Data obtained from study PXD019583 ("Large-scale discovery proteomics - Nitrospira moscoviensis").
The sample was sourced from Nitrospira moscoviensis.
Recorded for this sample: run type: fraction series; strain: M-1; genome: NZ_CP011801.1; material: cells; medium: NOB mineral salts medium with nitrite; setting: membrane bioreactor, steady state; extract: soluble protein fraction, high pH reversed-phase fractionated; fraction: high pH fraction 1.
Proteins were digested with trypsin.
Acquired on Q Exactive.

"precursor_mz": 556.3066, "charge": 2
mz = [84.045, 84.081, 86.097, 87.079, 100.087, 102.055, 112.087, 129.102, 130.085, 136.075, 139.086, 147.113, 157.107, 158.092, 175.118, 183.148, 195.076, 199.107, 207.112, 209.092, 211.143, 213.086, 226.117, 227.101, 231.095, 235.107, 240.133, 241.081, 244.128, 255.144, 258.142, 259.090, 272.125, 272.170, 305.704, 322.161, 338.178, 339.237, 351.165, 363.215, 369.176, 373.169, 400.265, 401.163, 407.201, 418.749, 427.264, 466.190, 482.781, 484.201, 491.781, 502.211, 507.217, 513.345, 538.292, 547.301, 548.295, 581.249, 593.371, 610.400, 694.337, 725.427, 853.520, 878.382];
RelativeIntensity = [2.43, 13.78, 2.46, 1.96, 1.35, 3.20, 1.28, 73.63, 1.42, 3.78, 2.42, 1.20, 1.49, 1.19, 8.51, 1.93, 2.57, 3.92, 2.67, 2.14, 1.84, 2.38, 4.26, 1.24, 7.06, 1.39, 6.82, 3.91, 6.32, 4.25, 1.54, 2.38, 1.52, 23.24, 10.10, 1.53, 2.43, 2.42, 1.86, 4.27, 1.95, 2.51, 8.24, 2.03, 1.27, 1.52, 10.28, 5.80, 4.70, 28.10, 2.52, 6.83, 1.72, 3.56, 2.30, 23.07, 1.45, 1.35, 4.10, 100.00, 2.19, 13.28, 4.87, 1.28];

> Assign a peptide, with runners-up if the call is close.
{"EEKDPLKPR": 0.99}

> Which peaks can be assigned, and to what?
84.045 = imm. E-H2O, 84.081 = imm. K-NH3, 86.097 = imm. L/I, 102.055 = a1, 112.087 = imm. R-NH3, 157.107 = y1-H2O, 158.092 = y1-NH3, 175.118 = y1, 183.148 = PL-CO internal, 211.143 = PL internal, 213.086 = DP internal, 231.095 = a2, 240.133 = EK-H2O internal, 241.081 = b2-H2O, 244.128 = KD internal, 255.144 = y2-NH3, 258.142 = EK internal, 259.090 = b2, 272.170 = y2, 305.704 = y5++, 339.237 = PLK internal, 363.215 = y6++, 369.176 = b3-H2O, 373.169 = EKD internal, 400.265 = y3, 418.749 = y7-NH3++, 427.264 = y7++, 482.781 = y8-H2O++, 484.201 = b4-H2O, 491.781 = y8++, 502.211 = b4, 513.345 = y4, 547.301 = prec-H2O++, 581.249 = b5-H2O, 593.371 = y5-NH3, 610.400 = y5, 694.337 = b6-H2O, 725.427 = y6, 853.520 = y7

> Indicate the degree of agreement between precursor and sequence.
The calculated m/z equals 556.3089; accordingly, the error equals -4.2 ppm.

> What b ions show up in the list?
b2 and b4.

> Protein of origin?
Putative Monoheme cytochrome c (NITMOv2_3685, A0A0K2GHH6), residues 25 to 33.

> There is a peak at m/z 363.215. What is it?
m/z 363.215 is due to y6++, that is, the last 6 residues (DPLKPR), charge 2+.